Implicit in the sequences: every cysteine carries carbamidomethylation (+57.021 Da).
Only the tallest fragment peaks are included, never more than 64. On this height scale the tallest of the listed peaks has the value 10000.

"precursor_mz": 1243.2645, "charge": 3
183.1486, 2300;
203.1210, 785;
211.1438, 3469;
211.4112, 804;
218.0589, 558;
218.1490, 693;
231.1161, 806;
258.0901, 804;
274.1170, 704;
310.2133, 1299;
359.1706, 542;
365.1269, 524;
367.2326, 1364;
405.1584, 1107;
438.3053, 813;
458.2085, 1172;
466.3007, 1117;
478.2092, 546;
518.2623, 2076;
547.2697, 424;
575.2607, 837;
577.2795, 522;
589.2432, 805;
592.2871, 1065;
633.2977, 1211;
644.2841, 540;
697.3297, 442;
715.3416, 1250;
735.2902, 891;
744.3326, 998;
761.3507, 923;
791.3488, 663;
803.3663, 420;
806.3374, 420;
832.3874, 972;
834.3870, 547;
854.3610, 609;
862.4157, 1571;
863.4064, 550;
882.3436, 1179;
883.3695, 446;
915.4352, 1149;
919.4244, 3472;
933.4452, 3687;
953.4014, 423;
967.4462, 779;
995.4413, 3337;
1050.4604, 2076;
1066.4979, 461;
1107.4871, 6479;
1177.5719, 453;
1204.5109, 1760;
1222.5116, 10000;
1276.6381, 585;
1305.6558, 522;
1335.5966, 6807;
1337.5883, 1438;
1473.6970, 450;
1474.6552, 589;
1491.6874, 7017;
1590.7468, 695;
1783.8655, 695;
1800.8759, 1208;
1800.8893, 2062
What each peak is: y2 = 218.1490 | y5 = 633.2977 | y6 = 761.3507 | y7 = 832.3874 | y8 = 919.4244 | y9 = 1050.4604 | y10 = 1107.4871 | y11 = 1222.5116 | y12 = 1335.5966 | y14 = 1491.6874 | y15 = 1590.7468 | y17 = 1800.8893 | b2 = 231.1161 | b7 = 715.3416 | b8 = 862.4157 | b9 = 933.4452 | b12 = 1337.5883 | y6-17 = 744.3326 | y11-18 = 1204.5109 | y14-17 = 1474.6552 | y17-17 = 1783.8655 | b7-18 = 697.3297 | b9-18 = 915.4352 | a2 = 203.1210 | internal LP-28 = 183.1486 | internal LP = 211.1438 | internal GC = 218.0589 | internal PC = 258.0901 | internal PLV = 310.2133 | internal GCF = 365.1269 | internal PLVG = 367.2326 | internal PCF = 405.1584 | internal PLVGV = 466.3007 | internal CFLG = 478.2092 | internal PCFLG = 575.2607 | internal PCFLGC = 735.2902
Best hit: MVIDQGAFAPCFLGCFLPLVGVLN[+0.9840]GMSAQDNWAK
ID confidence: high, 99%
Not ruled out: none
Mods: deamidation on N24; Calculated monoisotopic mass: 3726.7707 Da; Explained intensity: 76%; Cleavages seen: 17 of 33; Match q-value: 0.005; Measured neutral mass: 3726.772 Da; Residues the ladder does not order: M1-V2, I3-A7, P10-F12, L13-L17, P18-L19, G21-V22, D30-W32, A33-K34

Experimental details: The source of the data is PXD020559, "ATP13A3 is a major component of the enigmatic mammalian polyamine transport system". The specimen is from Cricetulus griseus. Digestion enzyme: trypsin. The mass spectrometer used for acquisition was Q Exactive HF. The peak lists were processed by MaxQuant, which moves fragments of known charge to their 1+ m/z.